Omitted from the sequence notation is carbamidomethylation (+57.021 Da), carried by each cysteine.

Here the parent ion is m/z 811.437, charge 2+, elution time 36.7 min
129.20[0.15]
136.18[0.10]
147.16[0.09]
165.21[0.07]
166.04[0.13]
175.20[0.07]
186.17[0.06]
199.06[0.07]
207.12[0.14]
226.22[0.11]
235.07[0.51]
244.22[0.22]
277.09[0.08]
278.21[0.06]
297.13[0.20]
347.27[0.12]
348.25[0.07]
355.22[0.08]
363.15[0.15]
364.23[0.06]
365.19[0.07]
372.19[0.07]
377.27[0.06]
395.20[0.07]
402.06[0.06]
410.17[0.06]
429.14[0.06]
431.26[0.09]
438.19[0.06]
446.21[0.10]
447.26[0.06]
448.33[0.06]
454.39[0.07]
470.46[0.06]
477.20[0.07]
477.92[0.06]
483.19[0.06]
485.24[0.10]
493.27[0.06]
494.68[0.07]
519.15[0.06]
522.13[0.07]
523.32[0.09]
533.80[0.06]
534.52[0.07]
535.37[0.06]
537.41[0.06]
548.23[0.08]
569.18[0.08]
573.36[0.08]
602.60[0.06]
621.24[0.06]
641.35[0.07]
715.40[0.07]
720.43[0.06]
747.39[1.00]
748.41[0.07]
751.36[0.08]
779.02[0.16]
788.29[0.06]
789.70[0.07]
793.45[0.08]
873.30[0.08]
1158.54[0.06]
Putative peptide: PHQTPAQLYTLQPK, probability 0.99
Elemental formula: C74H116N20O21
From protein: Bifunctional purine biosynthesis protein ATIC (ATIC, P31939)
Location: 212-225
Organism: Homo sapiens
Precursor neutral mass: 1620.859 Da
Peptide ends: one end was not made by the enzyme
Marked peaks: [(129.20, "y1-H2O"), (136.18, "immonium Y"), (147.16, "y1"), (207.12, "a2"), (226.22, "y2-H2O"), (235.07, "b2"), (244.22, "y2"), (355.22, "y3-NH3"), (363.15, "b3"), (372.19, "y3"), (446.21, "b4-H2O"), (485.24, "y4"), (569.18, "y5-NH3 or b10++"), (873.30, "b8"), (1158.54, "y10")]

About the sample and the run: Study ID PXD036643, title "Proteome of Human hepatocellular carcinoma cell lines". The sample was sourced from Homo sapiens. Sample conditions: run type: fraction series; strain: HCCLM3; material: cultured cells; health: hepatocellular carcinoma; medium: DMEM with 10% fetal bovine serum; extract: whole-cell lysate tryptic peptides, high-pH reversed-phase fractionated; fraction: 5. Cleaved with trypsin. Spectra were acquired by HCD fragmentation; the instrument was Q Exactive HF. Fragments were measured at unit resolution, so match them within 0.5 m/z.